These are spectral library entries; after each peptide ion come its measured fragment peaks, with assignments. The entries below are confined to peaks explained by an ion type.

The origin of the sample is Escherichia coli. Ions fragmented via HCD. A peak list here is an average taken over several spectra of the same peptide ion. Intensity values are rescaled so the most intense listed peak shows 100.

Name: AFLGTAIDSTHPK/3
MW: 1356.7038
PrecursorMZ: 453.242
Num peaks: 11
120.08 100 Imm-F
129.10 25 y1-H2O
130.09 10 y1-NH3
147.11 20 y1
191.12 33 y3^2
219.11 12 b2
244.17 15 y2
441.17 6 int DSTH
569.30 7 y5
684.33 19 y6
797.41 6 y7
Probability correct: 0.99